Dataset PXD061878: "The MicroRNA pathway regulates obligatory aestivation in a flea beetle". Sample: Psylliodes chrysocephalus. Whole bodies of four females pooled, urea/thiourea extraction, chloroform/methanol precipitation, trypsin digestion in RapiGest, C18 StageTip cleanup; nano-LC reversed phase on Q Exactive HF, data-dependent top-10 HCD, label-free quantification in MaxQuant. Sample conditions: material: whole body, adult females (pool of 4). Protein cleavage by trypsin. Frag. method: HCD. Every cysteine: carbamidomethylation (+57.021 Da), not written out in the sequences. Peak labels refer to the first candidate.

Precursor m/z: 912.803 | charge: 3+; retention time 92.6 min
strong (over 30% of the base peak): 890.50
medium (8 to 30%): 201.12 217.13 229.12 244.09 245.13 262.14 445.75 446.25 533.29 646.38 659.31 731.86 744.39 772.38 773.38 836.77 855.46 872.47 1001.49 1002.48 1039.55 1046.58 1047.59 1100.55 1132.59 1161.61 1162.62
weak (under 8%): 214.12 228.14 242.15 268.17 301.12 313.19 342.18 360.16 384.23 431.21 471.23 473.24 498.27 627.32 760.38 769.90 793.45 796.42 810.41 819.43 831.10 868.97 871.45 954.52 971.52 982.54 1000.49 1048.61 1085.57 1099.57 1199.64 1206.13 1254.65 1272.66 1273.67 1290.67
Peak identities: a2 201.12; internal-VGG 214.12; internal-PF-CO 217.13; internal-NL 228.14; b2 229.12; internal-LQ 242.15; internal-PF 245.13; y2 262.14; internal-VVGG 313.19; internal-NNL 342.18; internal-DPF 360.16; internal-PFW 431.21; y8^2 445.75; y8^2 M+1 446.25; b4 473.24; y5 533.29; y6 646.38; b5 659.31; y15^2 769.90; internal-PFWNNL 772.38; y7 793.45; y16-H2O^2 810.41; y16^2 819.43; y23^3 836.77; y17^2 868.97; y8 890.50; y19^2 982.54; b8 1000.49; y20^2 1039.55; y10 1046.58; b9 1099.57; y21^2 1132.59; y22^2 1206.13; y23^2 1254.65
Interpretation: LDPFWNNLVVGGLQDGVPFLGTIDK + a sodium ion in place of a proton (+21.982 Da) (site open)
Conf.: good
From protein: Proteasome subunit beta (PSYICH_LOCUS11478, A0A9P0GIV4)
Location: 141-165
Taxon: Psylliodes chrysocephalus
Observed mass: 2735.387 Da